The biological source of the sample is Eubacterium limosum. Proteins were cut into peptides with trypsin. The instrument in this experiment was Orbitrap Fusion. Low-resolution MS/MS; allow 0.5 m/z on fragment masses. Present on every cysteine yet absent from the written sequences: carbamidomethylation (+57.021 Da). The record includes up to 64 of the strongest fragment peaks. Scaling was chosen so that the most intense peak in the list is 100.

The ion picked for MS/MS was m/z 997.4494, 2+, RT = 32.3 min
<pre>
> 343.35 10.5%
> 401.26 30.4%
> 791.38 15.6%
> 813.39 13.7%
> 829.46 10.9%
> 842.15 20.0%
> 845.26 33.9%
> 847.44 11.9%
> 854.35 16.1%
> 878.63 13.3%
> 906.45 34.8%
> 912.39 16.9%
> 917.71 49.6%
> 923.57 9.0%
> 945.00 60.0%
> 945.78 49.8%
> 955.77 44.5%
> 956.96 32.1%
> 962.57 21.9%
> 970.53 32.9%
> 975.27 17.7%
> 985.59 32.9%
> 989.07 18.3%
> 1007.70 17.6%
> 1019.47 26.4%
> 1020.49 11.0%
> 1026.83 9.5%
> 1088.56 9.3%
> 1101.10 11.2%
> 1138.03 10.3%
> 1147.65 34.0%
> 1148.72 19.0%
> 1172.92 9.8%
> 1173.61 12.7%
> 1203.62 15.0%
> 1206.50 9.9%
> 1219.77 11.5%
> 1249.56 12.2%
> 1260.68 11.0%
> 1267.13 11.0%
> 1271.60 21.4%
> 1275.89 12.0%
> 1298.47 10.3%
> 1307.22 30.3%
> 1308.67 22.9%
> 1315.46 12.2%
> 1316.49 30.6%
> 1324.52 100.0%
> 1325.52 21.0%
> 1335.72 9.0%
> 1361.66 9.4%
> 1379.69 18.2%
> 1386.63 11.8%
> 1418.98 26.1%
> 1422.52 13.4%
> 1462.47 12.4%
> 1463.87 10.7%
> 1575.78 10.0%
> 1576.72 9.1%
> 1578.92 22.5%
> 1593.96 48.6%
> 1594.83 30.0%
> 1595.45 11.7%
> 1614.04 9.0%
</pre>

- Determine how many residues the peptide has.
  16 amino acid residues.

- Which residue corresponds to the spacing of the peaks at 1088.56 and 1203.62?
  The observed gap, 115.06, agrees with the residue mass of aspartate (D), 115.03.

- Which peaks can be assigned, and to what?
    401.26 y3
  791.38 y6
  906.45 y7
  1019.47 y8
  1147.65 y9
  1260.68 y10
  1361.66 y11
  1418.98 y12
  1578.92 y13
  854.35 y14^2
  847.44 b7
  1088.56 b9
  1203.62 b10
  1593.96 b13
  829.46 b7-18
  1575.78 b13-18
  1020.49 y8 isotope
  1148.72 y9 isotope
  1594.83 b13 isotope

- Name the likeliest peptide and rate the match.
  #1 TWQCGTIQLDMQMPER | 0.99